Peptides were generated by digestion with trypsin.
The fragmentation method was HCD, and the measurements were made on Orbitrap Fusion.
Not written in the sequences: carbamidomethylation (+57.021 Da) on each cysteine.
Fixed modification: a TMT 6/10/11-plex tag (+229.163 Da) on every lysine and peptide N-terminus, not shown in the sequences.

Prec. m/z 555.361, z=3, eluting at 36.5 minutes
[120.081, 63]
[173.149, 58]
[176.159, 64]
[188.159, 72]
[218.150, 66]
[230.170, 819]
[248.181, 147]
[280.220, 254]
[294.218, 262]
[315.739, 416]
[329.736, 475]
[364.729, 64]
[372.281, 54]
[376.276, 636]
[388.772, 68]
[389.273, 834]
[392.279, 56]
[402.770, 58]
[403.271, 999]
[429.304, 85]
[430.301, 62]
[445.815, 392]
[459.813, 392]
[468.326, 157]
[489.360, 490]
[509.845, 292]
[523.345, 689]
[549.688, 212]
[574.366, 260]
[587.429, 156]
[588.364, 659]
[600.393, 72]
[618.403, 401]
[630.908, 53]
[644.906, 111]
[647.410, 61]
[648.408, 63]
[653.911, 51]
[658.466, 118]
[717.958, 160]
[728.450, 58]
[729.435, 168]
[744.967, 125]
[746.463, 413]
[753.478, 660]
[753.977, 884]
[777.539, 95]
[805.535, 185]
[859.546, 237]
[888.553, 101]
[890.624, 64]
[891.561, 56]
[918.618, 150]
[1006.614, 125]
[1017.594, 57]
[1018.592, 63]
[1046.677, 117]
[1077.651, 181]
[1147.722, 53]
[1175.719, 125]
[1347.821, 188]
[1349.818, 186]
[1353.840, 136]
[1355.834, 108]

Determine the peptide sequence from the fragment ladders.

Precursor m/z = 555.361, charge = 3+, neutral mass = 1663.061 Da.

y ladder (C-terminus first), start = water + proton (19.018):
y1 376.276: +357.258 = K(+229.16)
y2 489.360: +113.084 = L/I
y3 618.403: +129.043 = E
y4 746.463: +128.060 = Q
y5 859.546: +113.083 = L/I
y6 1006.614: +147.068 = F
y7 1077.651: +71.037 = A
Mass difference, last y ion to MH+: 586.42 = K(+229.16) with the terminal +229.16

b series from the N-terminal end, starting value H+ (1.007):
b1 587.429: +586.422 = K(+229.16) with the terminal +229.16
b2 658.466: +71.037 = A
b3 805.535: +147.069 = F
b4 918.618: +113.083 = L/I
b5 1046.677: +128.059 = Q
b6 1175.719: +129.042 = E
Subtracting water and the last b ion from MH+: 470.34 = a gap that fits K(+229.16) + L/I (order open)

Peptide: KAFLQELK | calculated mass: 1663.064 Da. These steps cannot tell L from I.

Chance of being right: 0.99
Fragment annotation:
376.276,y1 +K
489.360,y2 +L
618.403,y3 +E
746.463,y4 +Q
859.546,y5 +L
1006.614,y6 +F
1077.651,y7 +A
587.429,b1 +K
294.218,b1++
658.466,b2 +A
329.736,b2++
805.535,b3 +F
403.271,b3++
918.618,b4 +L
459.813,b4++
1046.677,b5 +Q
1175.719,b6 +E
588.364,b6++
644.906,b7++ +L
600.393,y3-H2O
728.450,y4-H2O
729.435,y4-NH3
364.729,y4-H2O++
777.539,a3
890.624,a4
1147.722,a6
549.688,prec-NH3+++
120.081,immonium F
230.170,cleaved tag